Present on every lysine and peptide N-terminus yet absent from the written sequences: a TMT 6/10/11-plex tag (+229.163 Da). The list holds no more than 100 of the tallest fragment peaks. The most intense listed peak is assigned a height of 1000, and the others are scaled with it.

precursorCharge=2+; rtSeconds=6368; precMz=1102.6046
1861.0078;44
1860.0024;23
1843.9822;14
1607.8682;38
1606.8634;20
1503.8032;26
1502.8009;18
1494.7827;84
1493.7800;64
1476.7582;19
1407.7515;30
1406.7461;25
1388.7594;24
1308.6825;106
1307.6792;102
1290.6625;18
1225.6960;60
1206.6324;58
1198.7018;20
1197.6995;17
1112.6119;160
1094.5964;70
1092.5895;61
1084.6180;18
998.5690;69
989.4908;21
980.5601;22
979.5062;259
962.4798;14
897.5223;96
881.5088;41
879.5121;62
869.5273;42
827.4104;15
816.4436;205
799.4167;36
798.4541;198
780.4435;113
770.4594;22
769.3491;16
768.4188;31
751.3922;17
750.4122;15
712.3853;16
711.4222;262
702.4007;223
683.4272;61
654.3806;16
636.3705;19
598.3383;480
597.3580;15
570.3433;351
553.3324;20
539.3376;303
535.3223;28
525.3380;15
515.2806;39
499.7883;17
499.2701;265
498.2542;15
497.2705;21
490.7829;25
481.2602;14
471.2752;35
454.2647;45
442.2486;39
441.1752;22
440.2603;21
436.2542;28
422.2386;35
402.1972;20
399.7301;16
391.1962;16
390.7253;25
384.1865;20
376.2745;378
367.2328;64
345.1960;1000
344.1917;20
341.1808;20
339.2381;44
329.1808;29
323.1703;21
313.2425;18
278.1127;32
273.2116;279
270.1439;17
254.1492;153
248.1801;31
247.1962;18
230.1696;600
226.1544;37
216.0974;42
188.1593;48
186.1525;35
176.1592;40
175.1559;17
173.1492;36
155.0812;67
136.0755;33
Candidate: DPGVISVTNIYNYYK (confidence 0.99)
Elemental formula: C97[13C]8H160N20[15N]2O29
Calculated mass: 2203.1931 Da
Bond coverage: 14 of 14
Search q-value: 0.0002
Species: Drosophila melanogaster
Marked peaks: [(136.08, "immonium Y"), (155.08, "internal PG"), (216.10, "internal TN"), (230.17, "cleaved tag"), (254.15, "internal PGV"), (278.11, "internal YN"), (329.18, "internal TNI"), (345.20, "b1"), (367.23, "internal PGVI"), (376.27, "y1"), (391.20, "internal NIY"), (402.20, "internal SVTN"), (441.18, "internal YNY"), (442.25, "b2"), (454.26, "internal PGVIS"), (471.28, "a3"), (481.26, "b3-H2O"), (499.27, "b3"), (539.34, "y2"), (553.33, "internal PGVISV"), (570.34, "a4"), (598.34, "b4"), (683.43, "a5"), (702.40, "y3"), (711.42, "b5"), (770.46, "a6"), (780.44, "b6-H2O"), (798.45, "b6"), (799.42, "y4-NH3"), (816.44, "y4"), (869.53, "a7"), (879.51, "b7-H2O"), (897.52, "b7"), (962.48, "y5-NH3"), (979.51, "y5"), (980.56, "b8-H2O"), (998.57, "b8"), (1084.62, "a9"), (1092.59, "y6"), (1094.60, "b9-H2O"), (1112.61, "b9"), (1197.70, "a10"), (1198.70, "a10 iso1"), (1206.63, "y7"), (1225.70, "b10"), (1290.66, "y8-NH3"), (1307.68, "y8"), (1308.68, "y8 iso1"), (1388.76, "b11"), (1406.75, "y9"), (1407.75, "y9 iso1"), (1476.76, "y10-NH3"), (1493.78, "y10"), (1494.78, "y10 iso1"), (1502.80, "b12"), (1503.80, "b12 iso1"), (1606.86, "y11"), (1607.87, "y11 iso1"), (1860.00, "y14"), (1861.01, "y14 iso1")]

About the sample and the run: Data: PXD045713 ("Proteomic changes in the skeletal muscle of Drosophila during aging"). The specimen is from Drosophila melanogaster. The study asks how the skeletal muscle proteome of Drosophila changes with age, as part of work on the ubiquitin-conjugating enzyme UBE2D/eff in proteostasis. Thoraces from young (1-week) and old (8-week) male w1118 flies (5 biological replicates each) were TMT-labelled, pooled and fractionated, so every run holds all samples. Proteins were digested with trypsin. How were the spectra acquired? On Orbitrap Fusion, using HCD.